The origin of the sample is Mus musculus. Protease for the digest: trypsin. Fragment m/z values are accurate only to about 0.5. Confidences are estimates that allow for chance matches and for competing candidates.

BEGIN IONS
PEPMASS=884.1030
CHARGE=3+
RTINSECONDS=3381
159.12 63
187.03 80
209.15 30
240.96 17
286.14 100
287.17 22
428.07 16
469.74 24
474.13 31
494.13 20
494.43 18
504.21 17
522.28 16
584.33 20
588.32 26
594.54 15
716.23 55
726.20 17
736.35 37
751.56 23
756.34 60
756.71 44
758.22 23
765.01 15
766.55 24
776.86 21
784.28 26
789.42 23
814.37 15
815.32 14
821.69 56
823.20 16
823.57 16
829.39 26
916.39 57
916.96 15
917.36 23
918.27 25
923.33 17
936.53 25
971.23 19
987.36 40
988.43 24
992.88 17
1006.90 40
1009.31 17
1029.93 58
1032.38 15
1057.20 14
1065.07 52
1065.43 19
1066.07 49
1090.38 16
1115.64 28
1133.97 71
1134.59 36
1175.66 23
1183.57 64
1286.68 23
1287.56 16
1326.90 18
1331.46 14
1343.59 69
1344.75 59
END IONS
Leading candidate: SVVVHAGEDDLGKGGNQASLQNGNAGR
Est. probability: 99%
Explained intensity: 57% | Bonds covered: 19 of 26 | From protein: Extracellular superoxide dismutase [Cu-Zn] (Sod3, O09164) | Position in protein: 191-217 | Taxon: Mus musculus | Precursor neutral mass: 2649.287 Da
Fragment annotation:
159.12 a2
187.03 b2
209.15 y4^2
286.14 b3
474.13 y5
494.43 y10^2
504.21 b5-18
522.28 b5
588.32 y6
716.23 y7
736.35 y15^2
765.01 y16^2
821.69 y17^2
823.57 b17-18^2
829.39 y8
916.39 y9
936.53 y19^2
987.36 y10
988.43 y10 iso1
1009.31 b10
1029.93 y21^2
1032.38 b21^2
1065.07 y22^2
1115.64 y11
1133.97 y23^2
1286.68 y13
1287.56 y13 iso1
1343.59 y14
1344.75 y14 iso1